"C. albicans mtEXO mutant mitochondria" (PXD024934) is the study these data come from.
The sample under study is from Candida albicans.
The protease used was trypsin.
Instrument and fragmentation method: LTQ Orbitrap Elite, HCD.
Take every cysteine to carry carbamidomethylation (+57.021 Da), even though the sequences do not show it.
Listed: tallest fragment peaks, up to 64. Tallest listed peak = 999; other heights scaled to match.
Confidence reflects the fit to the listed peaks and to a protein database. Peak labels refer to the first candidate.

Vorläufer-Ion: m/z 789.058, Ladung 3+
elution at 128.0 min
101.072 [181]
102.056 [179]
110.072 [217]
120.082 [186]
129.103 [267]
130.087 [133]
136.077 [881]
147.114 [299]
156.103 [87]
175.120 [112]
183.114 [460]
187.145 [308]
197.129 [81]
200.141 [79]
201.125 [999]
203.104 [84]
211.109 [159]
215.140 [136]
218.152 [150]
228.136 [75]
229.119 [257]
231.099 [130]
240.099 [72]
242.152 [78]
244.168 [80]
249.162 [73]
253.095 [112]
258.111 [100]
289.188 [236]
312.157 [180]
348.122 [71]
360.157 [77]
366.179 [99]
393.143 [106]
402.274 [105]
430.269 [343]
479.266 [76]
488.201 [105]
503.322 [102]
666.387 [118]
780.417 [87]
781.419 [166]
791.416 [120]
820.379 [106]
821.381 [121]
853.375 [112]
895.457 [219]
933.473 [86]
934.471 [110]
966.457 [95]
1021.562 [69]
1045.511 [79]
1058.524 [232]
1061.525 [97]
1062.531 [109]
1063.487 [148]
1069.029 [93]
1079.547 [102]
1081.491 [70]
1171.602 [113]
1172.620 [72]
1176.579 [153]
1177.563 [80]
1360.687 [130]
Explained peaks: immonium Q (101.072); a1 (102.056); immonium H (110.072); y1-H2O (129.103); y1-NH3 (130.087); immonium Y (136.077); y1 (147.114); internal TI-CO (187.145); internal TI-H2O (197.129); y2-H2O (200.141); a2 (201.125); internal TE-CO (203.104); b2-H2O (211.109); internal TI (215.140); y2 (218.152); b2 (229.119); internal TE (231.099); internal EQ-H2O (240.099); internal HD (253.095); internal EQ (258.111); y3 (289.188); b3-H2O (312.157); internal IHD (366.179); internal YND (393.143); y4 (402.274); internal IHDI (479.266); internal TEQE (488.201); y5 (503.322); y6 (666.387); y7 (781.419); y8 (895.457); b8 (966.457); y9 (1058.524); y18++ (1069.029); b9 (1081.491); y10 (1171.602)
Sequence: EVTEQEIHDIIYNDYTIAAK
How sure: very strong
Next best: none
PTMs: none
Molecular formula: C105H161N25O37
Bonds covered: 13 of 19